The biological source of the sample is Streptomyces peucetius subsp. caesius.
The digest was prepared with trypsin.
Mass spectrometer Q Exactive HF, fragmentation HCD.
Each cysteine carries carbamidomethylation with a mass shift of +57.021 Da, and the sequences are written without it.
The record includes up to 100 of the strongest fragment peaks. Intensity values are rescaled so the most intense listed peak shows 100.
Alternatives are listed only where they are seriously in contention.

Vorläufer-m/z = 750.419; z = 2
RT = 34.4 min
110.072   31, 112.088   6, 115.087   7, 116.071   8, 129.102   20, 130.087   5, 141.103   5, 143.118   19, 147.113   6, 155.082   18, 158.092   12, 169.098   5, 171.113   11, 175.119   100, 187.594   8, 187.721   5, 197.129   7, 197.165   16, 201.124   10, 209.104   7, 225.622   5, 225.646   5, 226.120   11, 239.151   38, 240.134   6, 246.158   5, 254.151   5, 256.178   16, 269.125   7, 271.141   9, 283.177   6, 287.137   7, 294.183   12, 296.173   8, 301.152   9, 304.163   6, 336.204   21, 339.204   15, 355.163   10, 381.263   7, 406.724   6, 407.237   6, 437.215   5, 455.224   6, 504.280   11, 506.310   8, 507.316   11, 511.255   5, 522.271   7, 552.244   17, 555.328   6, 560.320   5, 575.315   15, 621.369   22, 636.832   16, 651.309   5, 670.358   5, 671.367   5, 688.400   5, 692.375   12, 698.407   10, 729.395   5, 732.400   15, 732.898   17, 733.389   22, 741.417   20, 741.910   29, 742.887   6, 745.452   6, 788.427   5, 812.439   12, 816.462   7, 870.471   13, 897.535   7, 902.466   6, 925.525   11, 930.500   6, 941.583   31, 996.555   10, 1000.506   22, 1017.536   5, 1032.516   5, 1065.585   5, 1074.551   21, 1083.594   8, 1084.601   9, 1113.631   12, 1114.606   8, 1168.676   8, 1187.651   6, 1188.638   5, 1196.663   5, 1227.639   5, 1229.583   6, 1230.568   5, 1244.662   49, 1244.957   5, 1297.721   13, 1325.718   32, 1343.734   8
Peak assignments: imm. R-NH3 (112.088), internal GL-CO (143.118), y1-NH3 (158.092), internal GL (171.113), y1 (175.119), internal SL (201.124), b2-NH3 (239.151), b2 (256.178), y2-NH3 (287.137), b3-NH3 (296.173), y2 (304.163), b8++ (406.724), y4 (504.280), y5 (575.315), y6-NH3 (671.367), y6 (688.400), y13-NH3++ (692.375), parent-H2O++ (741.417), parent-NH3++ (741.910), b8 (812.439), y7 (816.462), b9 (925.525), y8 (930.500), b10 (996.555), y9-NH3 (1000.506), y9 (1017.536), b11-H2O (1065.585), y10 (1074.551), b11 (1083.594), b11 isotope (1084.601), y11 (1187.651), y12-NH3 (1227.639), y12 (1244.662), a13 (1297.721), b13 (1325.718)
Putative peptide: VRGLGSNQIASLER (99%)
Molecular formula: C62H110N22O21; Calculated mass: 1498.8216 Da; Intensity explained: 47%; Cleavages seen: 12 of 13; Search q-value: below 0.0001; Measured neutral mass: 1498.823 Da; Stretches of unproven order: V1-R2